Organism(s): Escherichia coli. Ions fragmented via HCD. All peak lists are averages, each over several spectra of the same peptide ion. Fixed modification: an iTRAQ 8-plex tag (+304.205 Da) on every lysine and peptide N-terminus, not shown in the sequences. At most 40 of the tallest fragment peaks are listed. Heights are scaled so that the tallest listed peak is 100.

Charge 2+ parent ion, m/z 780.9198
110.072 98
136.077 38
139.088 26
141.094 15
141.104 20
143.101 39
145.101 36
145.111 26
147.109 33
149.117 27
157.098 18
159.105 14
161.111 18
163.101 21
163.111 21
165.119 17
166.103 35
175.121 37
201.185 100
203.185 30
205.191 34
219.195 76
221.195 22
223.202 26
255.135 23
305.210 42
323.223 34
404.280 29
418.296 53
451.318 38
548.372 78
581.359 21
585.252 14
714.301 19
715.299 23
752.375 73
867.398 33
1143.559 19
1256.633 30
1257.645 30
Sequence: LYLN(deam)SFNQTR - secure, 98%
Calculated mass: 1559.8251 Da
Backbone bonds with an ion: 5 of 9
Source protein: NADPH-dependent 7-cyano-7-deazaguanine reductase (queF, Q46920)
Species: Escherichia coli
Explained peaks: 136.08 = Imm-Y, 175.12 = y1, 305.21 = intact tag, 418.30 = b1, 581.36 = b2, 752.38 = y6, 867.40 = y7, 1143.56 = y9